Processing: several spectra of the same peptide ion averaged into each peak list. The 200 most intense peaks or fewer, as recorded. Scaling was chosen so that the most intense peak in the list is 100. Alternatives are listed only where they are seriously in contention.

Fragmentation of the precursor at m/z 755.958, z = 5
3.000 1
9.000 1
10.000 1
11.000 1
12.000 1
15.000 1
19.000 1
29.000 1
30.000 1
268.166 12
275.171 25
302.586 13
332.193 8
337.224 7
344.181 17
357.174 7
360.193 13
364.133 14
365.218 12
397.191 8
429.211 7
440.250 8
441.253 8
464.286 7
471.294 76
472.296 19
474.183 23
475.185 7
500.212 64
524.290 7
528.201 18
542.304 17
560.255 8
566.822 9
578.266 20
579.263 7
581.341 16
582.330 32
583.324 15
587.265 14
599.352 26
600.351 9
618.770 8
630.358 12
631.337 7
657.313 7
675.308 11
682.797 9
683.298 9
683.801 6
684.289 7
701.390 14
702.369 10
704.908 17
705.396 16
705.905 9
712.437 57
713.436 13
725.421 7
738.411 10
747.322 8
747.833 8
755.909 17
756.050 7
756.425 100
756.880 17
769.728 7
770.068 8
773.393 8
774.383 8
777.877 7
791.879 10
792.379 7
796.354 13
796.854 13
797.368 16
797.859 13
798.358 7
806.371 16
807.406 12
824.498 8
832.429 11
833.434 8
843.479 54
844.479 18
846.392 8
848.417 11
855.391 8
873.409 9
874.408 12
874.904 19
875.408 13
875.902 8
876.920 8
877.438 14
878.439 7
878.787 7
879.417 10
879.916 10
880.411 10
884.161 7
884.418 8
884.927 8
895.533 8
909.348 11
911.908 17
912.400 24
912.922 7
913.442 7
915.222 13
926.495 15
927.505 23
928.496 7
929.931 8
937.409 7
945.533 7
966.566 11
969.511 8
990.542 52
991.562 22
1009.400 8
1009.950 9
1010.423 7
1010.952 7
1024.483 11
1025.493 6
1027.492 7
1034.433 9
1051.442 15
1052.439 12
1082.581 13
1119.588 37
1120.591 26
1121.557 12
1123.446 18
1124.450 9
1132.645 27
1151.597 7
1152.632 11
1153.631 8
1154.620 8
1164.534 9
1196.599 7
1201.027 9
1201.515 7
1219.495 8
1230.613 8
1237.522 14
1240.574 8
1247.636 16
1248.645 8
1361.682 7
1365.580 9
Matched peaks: y(3) +GAK (275.171) | y(5) +PV (471.294) | y(6) +Q (599.352) | y(7) +I (712.437) | y(8) +M (843.479) | y(9) +F (990.542) | y(10) +E (1119.588) | y(11) +Q (1247.636) | b(5) (578.266) | b(6) +P (675.308) | b(7) +M (806.371) | b(17)++ (929.931) | y(6)-NH3 (582.330) | y(11)-NH3 (1230.613) | b(3)-H2O (364.133) | b(5)-H2O (560.255) | b(6)-H2O (657.313) | int. DIQ (357.174) | y(5) iso1 (472.296) | b(5) iso1 (579.263) | y(6)-NH3 iso1 (583.324) | y(6) iso1 (600.351) | y(7) iso1 (713.436) | y(8) iso1 (844.479) | y(10) iso1 (1120.591) | y(11) iso1 (1248.645)
Potential peptides:
1. YSMPVPMM[+15.9949]NIINGGEHADNNVDIQEFMIQPVGAK (0.40)
2. YSMPVPMMNIINGGEH[+15.9949]ADNNVDIQEFMIQPVGAK (0.35)
3. YSMPVPM[+15.9949]MNIINGGEHADNNVDIQEFMIQPVGAK (0.10)
The doubt is over which residue is modified.
Protein match: Enolase (eno, P0A6P9); Protein positions: 144-177; Taxon: Escherichia coli

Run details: The biological material was derived from Escherichia coli. Method used for fragmentation: HCD.